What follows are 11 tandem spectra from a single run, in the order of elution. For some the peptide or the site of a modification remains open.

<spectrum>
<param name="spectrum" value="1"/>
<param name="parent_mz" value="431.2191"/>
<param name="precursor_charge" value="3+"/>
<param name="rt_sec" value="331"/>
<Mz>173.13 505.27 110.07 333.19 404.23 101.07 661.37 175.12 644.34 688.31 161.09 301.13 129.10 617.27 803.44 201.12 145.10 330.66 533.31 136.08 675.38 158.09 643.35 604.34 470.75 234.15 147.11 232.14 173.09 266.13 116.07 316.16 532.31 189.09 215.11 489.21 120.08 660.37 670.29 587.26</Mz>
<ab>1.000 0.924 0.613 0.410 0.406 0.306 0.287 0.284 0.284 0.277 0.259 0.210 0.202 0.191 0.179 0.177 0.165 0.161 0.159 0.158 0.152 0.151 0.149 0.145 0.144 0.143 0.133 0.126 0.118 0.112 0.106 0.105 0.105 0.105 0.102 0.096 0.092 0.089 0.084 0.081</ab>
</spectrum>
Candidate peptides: {"AGAAQTMVASTQR": "very likely"}
Calculated monoisotopic mass: 1290.6350 Da; Error: +0.3 ppm; Share of listed intensity explained: 21%; Precursor neutral mass: 1290.635 Da; Order taken from the database: A1-M7, V8-S10, T11-Q12
Annotation: y3 at 404.23; a2 at 101.07; y6 at 661.37; y1 at 175.12; y6-NH3 at 644.34; y1-NH3 at 158.09; y6-H2O at 643.35

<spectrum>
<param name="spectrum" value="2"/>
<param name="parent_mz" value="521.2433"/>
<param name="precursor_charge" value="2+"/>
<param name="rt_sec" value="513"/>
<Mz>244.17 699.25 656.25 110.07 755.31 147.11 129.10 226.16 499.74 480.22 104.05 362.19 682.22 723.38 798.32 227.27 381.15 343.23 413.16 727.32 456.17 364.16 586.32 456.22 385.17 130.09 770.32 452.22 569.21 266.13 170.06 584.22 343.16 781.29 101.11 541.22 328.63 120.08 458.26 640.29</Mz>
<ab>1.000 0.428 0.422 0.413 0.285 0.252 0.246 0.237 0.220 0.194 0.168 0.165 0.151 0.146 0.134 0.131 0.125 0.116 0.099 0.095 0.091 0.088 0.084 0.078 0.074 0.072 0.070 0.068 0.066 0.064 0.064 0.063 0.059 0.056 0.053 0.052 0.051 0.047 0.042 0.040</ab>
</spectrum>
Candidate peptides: {"NGM[Oxidation]HQDVPK": "near certain"}
Calculated monoisotopic mass: 1040.4709 Da; Error: +1.1 ppm; Share of listed intensity explained: 72%; Precursor neutral mass: 1040.472 Da; Order taken from the database: N1-M3
Annotation: y2 at 244.17; b6 at 699.25; H immonium at 110.07; y1 at 147.11; y1-H2O at 129.10; y2-H2O at 226.16; HQDV internal at 480.22; M immonium at 104.05; y6²⁺ at 362.19; b6-NH3 at 682.22; y6 at 723.38; b7 at 798.32; HQD internal at 381.15; y3 at 343.23; M[Oxidation]HQ internal at 413.16; b4 at 456.17; y5 at 586.32; y1-NH3 at 130.09; a7 at 770.32; HQ internal at 266.13; b5 at 584.22; QDV internal at 343.16; b7-NH3 at 781.29; K immonium at 101.11; y4 at 458.26

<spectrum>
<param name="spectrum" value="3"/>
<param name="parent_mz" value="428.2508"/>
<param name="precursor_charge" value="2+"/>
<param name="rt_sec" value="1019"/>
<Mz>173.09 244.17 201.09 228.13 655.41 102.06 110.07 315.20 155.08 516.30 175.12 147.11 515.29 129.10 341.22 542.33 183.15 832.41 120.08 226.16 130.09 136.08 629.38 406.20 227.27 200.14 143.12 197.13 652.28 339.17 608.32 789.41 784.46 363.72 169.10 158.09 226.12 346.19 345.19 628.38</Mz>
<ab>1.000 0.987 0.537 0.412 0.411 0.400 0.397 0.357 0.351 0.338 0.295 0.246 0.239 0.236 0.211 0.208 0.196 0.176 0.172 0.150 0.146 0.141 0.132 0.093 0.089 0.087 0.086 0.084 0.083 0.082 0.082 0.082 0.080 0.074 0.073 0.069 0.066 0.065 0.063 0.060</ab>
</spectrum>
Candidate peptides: {"AELNIAPK": "near certain"}
Calculated monoisotopic mass: 854.4862 Da; Error: +1.0 ppm; Share of listed intensity explained: 61%; Precursor neutral mass: 854.487 Da; Order taken from the database: N4-I5
Annotation: a2 at 173.09; y2 at 244.17; b2 at 201.09; LN internal at 228.13; y6 at 655.41; E immonium at 102.06; y3 at 315.20; y1 at 147.11; y1-H2O at 129.10; LNI internal at 341.22; y5 at 542.33; y2-H2O at 226.16; y1-NH3 at 130.09; LN-CO internal at 200.14; y7 at 784.46; AP internal at 169.10

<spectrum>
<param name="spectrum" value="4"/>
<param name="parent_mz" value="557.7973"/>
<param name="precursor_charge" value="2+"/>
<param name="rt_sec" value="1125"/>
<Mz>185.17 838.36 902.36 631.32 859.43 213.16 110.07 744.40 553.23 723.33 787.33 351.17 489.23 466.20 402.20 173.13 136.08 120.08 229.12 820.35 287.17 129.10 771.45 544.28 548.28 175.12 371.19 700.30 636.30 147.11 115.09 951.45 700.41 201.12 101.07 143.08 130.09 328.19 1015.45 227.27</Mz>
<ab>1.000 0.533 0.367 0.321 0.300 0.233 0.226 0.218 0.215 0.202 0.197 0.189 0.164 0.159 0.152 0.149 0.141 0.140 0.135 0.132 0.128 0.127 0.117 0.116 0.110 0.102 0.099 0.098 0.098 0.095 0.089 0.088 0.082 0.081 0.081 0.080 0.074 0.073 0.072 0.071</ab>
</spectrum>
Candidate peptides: {"AAIDLSSGQPR": "near certain"}
Calculated monoisotopic mass: 1113.5778 Da; Error: +2.0 ppm; Share of listed intensity explained: 20%; Precursor neutral mass: 1113.580 Da; Order taken from the database: S7-P10
Annotation: y6 at 631.32; y8 at 859.43; y7 at 744.40; y5 at 544.28; y1 at 175.12; b4 at 371.19; a2 at 115.09; Q immonium at 101.07; b2 at 143.08

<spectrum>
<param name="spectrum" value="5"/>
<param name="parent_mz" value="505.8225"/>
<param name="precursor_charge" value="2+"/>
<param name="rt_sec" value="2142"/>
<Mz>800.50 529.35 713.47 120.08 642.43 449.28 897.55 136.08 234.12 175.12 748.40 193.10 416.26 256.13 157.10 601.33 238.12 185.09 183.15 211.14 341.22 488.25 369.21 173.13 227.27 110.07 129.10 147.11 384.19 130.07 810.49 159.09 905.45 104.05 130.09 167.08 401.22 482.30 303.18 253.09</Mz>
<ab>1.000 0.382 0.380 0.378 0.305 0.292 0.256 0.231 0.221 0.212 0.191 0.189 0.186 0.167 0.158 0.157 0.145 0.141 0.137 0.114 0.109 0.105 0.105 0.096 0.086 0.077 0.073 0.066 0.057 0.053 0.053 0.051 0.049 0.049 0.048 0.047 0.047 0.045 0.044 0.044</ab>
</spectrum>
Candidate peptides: {"LPSAIILQR": "near certain"}
Calculated monoisotopic mass: 1009.6284 Da; Error: +2.0 ppm; Share of listed intensity explained: 65%; Precursor neutral mass: 1009.630 Da; Order taken from the database: none
Annotation: y7 at 800.50; y4 at 529.35; y6 at 713.47; y5 at 642.43; y8²⁺ at 449.28; y8 at 897.55; y1 at 175.12; y3 at 416.26; PSA internal at 256.13; PS-CO internal at 157.10; PSA-H2O internal at 238.12; PS internal at 185.09; a2 at 183.15; b2 at 211.14; a4 at 341.22; b4 at 369.21; PS-H2O internal at 167.08; b5 at 482.30; y2 at 303.18
Probably co-isolated: NFFLSPER/2 at m/z 505.26, with y3 at 401.22; y4 at 488.25; y5 at 601.33; y6 at 748.40

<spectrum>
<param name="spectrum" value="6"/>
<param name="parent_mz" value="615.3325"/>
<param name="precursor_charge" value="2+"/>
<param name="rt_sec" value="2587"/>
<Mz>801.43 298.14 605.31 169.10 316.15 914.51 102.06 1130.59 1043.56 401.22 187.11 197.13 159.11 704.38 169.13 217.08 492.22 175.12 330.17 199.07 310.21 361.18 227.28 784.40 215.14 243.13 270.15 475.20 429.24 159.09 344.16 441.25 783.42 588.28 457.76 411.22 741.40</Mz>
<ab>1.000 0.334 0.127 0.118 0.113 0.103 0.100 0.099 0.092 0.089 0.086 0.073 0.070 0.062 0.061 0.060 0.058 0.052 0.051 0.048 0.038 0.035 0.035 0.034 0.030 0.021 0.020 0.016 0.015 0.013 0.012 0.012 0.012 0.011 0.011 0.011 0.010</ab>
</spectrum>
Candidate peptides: {"VSELPVLMGER": "near certain"}
Calculated monoisotopic mass: 1228.6486 Da; Error: +1.5 ppm; Share of listed intensity explained: 97%; Precursor neutral mass: 1228.650 Da; Order taken from the database: G9-E10
Annotation: y7 at 801.43; b3-H2O at 298.14; y5 at 605.31; b2-H2O at 169.10; b3 at 316.15; y8 at 914.51; E immonium at 102.06; y10 at 1130.59; y9 at 1043.56; y7²⁺ at 401.22; b2 at 187.11; PV internal at 197.13; a2 at 159.11; y6 at 704.38; PV-CO internal at 169.13; SE internal at 217.08; y4 at 492.22; y1 at 175.12; SEL internal at 330.17; SE-H2O internal at 199.07; LPV internal at 310.21; y3 at 361.18; y7-NH3 at 784.40; EL-CO internal at 215.14; EL internal at 243.13; y4-NH3 at 475.20; b4 at 429.24; y3-NH3 at 344.16; PVLM internal at 441.25; y7-H2O at 783.42; y5-NH3 at 588.28; y8²⁺ at 457.76; b4-H2O at 411.22

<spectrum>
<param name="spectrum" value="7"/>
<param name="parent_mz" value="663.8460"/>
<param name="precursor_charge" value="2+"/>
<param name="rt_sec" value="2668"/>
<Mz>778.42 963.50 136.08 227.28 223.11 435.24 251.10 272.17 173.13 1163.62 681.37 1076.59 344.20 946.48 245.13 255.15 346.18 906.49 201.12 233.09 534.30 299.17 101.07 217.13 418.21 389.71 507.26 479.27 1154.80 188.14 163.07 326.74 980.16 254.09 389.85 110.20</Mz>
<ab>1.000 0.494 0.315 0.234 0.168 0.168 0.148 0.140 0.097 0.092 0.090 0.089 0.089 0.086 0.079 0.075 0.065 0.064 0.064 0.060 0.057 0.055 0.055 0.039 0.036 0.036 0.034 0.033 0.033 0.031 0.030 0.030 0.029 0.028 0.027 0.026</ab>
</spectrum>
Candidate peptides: {"YSIGQPFVYPR": "near certain"}
Calculated monoisotopic mass: 1325.6768 Da; Error: +0.5 ppm; Share of listed intensity explained: 88%; Precursor neutral mass: 1325.677 Da; Order taken from the database: P10-R11
Annotation: y6 at 778.42; y8 at 963.50; Y immonium at 136.08; a2 at 223.11; y3 at 435.24; b2 at 251.10; y2 at 272.17; SI-CO internal at 173.13; y10 at 1163.62; y5 at 681.37; y9 at 1076.59; PFV internal at 344.20; y8-NH3 at 946.48; PF internal at 245.13; y2-NH3 at 255.15; b3-H2O at 346.18; y7 at 906.49; SI internal at 201.12; b2-H2O at 233.09; y4 at 534.30; IGQ internal at 299.17; Q immonium at 101.07; PF-CO internal at 217.13; y3-NH3 at 418.21; y6²⁺ at 389.71; PFVY internal at 507.26

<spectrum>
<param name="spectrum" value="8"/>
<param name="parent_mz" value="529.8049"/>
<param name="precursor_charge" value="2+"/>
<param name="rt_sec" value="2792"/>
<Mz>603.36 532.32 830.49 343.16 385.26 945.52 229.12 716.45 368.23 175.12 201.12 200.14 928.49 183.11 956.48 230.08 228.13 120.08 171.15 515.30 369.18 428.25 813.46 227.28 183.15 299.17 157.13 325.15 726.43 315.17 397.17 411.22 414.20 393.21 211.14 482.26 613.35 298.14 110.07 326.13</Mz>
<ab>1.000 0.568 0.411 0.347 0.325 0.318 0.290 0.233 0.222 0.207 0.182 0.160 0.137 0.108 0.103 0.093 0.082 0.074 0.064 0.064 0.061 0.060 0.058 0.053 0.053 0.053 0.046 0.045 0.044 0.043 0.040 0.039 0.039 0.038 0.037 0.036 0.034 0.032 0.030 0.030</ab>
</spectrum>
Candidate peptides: {"LDNLAFPLR": "near certain"}
Calculated monoisotopic mass: 1057.5920 Da; Error: +3.0 ppm; Share of listed intensity explained: 87%; Precursor neutral mass: 1057.595 Da; Order taken from the database: P7-L8
Annotation: y5 at 603.36; y4 at 532.32; y7 at 830.49; b3 at 343.16; y3 at 385.26; y8 at 945.52; b2 at 229.12; y6 at 716.45; y3-NH3 at 368.23; y1 at 175.12; a2 at 201.12; NL-CO internal at 200.14; y8-NH3 at 928.49; DN internal at 230.08; NL internal at 228.13; F immonium at 120.08; y4-NH3 at 515.30; y7-NH3 at 813.46; PL-CO internal at 183.15; NLA internal at 299.17; b3-H2O at 325.15; a3 at 315.17; DNLA internal at 414.20; PL internal at 211.14; b3-NH3 at 326.13

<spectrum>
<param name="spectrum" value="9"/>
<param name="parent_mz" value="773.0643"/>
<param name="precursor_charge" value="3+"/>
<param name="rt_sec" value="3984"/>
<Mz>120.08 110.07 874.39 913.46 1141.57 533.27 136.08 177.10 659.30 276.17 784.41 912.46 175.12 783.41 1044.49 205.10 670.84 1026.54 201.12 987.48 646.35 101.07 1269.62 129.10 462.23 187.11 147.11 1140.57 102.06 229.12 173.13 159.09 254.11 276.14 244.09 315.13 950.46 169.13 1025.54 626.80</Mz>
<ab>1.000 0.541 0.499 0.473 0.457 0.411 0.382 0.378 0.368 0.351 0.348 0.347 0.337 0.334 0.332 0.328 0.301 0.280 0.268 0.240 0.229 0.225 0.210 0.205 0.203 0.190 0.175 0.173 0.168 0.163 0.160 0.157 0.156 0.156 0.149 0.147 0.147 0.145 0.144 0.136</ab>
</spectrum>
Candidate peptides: {"SPSVPSVLVETSFITNPEEER": "toss-up"}
Precursor neutral mass: 2316.171 Da
Annotation: F immonium at 120.08; y7 at 874.39; y5 at 659.30; y1 at 175.12; y8 at 987.48; E immonium at 102.06; b3-H2O at 254.11

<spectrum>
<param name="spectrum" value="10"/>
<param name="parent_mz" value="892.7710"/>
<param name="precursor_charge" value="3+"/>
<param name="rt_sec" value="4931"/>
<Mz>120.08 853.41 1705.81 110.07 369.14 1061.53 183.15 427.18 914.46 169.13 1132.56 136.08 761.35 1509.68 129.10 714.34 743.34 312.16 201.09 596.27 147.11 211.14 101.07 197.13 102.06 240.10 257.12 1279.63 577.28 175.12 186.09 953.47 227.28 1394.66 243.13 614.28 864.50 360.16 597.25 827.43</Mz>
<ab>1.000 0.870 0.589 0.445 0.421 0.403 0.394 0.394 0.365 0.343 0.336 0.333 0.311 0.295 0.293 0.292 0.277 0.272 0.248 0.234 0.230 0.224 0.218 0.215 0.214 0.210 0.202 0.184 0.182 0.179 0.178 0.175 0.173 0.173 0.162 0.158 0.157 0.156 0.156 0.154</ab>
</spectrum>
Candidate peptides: {"QGAELDFPIPVDDFAFSLHDLSDK": "near certain"}
Calculated monoisotopic mass: 2675.2755 Da; Error: +5.8 ppm; Share of listed intensity explained: 93%; Precursor neutral mass: 2675.291 Da; Order taken from the database: Q1-G2, E4-D6, P8-I9, P10-V11, D20-D23
Annotation: F immonium at 120.08; y15²⁺ at 853.41; y15 at 1705.81; H immonium at 110.07; b4-NH3 at 369.14; y9 at 1061.53; PI-CO internal at 183.15; PVDD internal at 427.18; y8 at 914.46; PV-CO internal at 169.13; y10 at 1132.56; b7 at 761.35; y13 at 1509.68; y1-H2O at 129.10; y6 at 714.34; b7-H2O at 743.34; PVD internal at 312.16; AE internal at 201.09; b6-H2O at 596.27; y1 at 147.11; PI internal at 211.14; a1 at 101.07; PV internal at 197.13; E immonium at 102.06; b3-NH3 at 240.10; b3 at 257.12; y11 at 1279.63; y5 at 577.28; b2 at 186.09; b9-H2O at 953.47; y12 at 1394.66; EL internal at 243.13; b6 at 614.28; DFP internal at 360.16; b6-NH3 at 597.25; y7 at 827.43

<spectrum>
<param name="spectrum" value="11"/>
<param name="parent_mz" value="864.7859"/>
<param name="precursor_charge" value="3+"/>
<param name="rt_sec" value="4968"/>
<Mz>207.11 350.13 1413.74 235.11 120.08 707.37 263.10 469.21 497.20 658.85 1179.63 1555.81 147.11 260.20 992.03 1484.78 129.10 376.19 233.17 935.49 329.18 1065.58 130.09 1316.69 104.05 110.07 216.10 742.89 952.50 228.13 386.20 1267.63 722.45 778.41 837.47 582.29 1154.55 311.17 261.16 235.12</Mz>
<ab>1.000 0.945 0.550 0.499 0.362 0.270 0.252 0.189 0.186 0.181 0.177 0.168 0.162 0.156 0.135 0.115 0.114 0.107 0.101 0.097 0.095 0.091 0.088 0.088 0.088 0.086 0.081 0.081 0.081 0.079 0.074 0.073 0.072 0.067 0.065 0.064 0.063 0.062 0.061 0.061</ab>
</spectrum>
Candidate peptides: {"SFDFILNTVAAPHNLDDFTTLLK": "near certain"}
Calculated monoisotopic mass: 2591.3272 Da; Error: +3.4 ppm; Share of listed intensity explained: 82%; Precursor neutral mass: 2591.336 Da; Order taken from the database: S1-F2, N7-V9, A11-P12, H13-N14, F18-L21
Annotation: a2 at 207.11; b3 at 350.13; b2 at 235.11; F immonium at 120.08; FD internal at 263.10; a4 at 469.21; b4 at 497.20; y11²⁺ at 658.85; y14 at 1555.81; y1 at 147.11; y2 at 260.20; y18²⁺ at 992.03; y13 at 1484.78; y1-H2O at 129.10; DFI internal at 376.19; FI-CO internal at 233.17; y17²⁺ at 935.49; LNT internal at 329.18; y9 at 1065.58; y1-NH3 at 130.09; y11 at 1316.69; H immonium at 110.07; NT internal at 216.10; y13²⁺ at 742.89; y8 at 952.50; LN internal at 228.13; NTVA internal at 386.20; y6 at 722.45; y14²⁺ at 778.41; y7 at 837.47; LNT-H2O internal at 311.17; FI internal at 261.16; PH internal at 235.12

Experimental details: Protease used: trypsin. Ions fragmented via HCD.